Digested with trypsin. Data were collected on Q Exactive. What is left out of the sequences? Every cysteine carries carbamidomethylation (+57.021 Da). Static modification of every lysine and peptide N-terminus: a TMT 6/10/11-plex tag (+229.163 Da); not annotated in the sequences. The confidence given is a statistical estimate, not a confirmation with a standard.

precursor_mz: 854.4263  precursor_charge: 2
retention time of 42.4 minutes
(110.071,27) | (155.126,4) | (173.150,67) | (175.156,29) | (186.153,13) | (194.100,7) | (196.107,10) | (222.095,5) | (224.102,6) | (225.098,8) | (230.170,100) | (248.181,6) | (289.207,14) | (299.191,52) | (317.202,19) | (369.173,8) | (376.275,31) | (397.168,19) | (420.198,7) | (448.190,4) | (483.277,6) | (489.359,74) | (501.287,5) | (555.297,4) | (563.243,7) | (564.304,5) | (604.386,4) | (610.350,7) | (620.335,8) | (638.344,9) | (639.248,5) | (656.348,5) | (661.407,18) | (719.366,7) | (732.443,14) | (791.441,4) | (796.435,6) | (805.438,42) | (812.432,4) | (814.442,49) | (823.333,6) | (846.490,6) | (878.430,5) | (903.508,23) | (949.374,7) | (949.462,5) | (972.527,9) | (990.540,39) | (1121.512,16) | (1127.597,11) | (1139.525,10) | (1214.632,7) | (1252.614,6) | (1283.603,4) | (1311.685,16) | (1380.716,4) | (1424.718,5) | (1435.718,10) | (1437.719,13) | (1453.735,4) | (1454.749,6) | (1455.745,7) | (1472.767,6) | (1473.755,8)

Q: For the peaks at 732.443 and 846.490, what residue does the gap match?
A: The gap is 114.047, which matches asparagine (N), residue mass 114.043.

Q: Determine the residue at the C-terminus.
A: Lysine [K].

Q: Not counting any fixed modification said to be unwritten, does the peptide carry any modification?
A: Yes. Present: phosphorylation on S1.

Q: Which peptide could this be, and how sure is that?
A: S(ph)PSHSGNAGDLK - 99%

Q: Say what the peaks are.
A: 110.07 is imm. H, 225.10 is internal-SH, 230.17 is whole tag, 369.17 is a1, 376.28 is y1, 397.17 is b1, 483.28 is b3-H3PO4, 489.36 is y2, 555.30 is y9-H2O^2, 563.24 is b3-H2O, 564.30 is y9^2, 604.39 is y3, 620.34 is b4-H3PO4, 656.35 is y11^2, 661.41 is y4, 732.44 is y5, 805.44 is p-H3PO4^2, 846.49 is y6, 878.43 is b7-H3PO4, 903.51 is y7, 949.46 is b8-H3PO4, 972.53 is y8-H2O, 990.54 is y8, 1121.51 is b10-H3PO4, 1127.60 is y9, 1214.63 is y10, 1311.69 is y11

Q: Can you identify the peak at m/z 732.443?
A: The peak at m/z 732.443 is assigned to y5, which represents the last 5 residues (AGDLK), charge 1+.

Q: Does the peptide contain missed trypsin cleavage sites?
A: None were missed.